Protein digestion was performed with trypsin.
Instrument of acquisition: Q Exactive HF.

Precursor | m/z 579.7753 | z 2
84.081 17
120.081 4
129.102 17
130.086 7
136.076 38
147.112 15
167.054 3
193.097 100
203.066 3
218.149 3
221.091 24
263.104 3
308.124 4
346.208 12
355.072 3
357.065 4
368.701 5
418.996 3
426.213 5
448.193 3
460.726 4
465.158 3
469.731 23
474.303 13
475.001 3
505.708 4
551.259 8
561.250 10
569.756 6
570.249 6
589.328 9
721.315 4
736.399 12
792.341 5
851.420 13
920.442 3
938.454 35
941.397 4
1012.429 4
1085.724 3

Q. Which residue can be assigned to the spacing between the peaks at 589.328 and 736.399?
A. Measured gap 147.071 versus residue mass 147.068: a match to phenylalanine (F).

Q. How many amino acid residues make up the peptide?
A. Residues: 11.

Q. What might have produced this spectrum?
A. GYSDFDKGAAK (prob. 0.99)

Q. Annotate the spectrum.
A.
mz,ion
147.11,y1
218.15,y2
346.21,y4
474.30,y5
589.33,y6
736.40,y7
368.70,y7++
851.42,y8
426.21,y8++
938.45,y9
469.73,y9++
551.26,y10++
221.09,b2
308.12,b3
941.40,b9
1012.43,b10
129.10,y1-H2O
130.09,y1-NH3
920.44,y9-H2O
460.73,y9-H2O++
193.10,a2
203.07,int(SD)
263.10,int(DF)
465.16,int(SDFD)
84.08,imm. K-NH3
120.08,imm. F
136.08,imm. Y

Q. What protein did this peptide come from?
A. Dehydrogenase (BATR1942_18190, A0ABM5M369), residues 382 to 392.

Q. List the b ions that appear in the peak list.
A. b2, b3, b9 and b10.

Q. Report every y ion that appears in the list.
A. y1, y2, y4, y5, y6, y7, y8, y9 and y10.

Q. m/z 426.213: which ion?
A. m/z 426.213 = y8++; the last 8 residues (DFDKGAAK), charge 2+.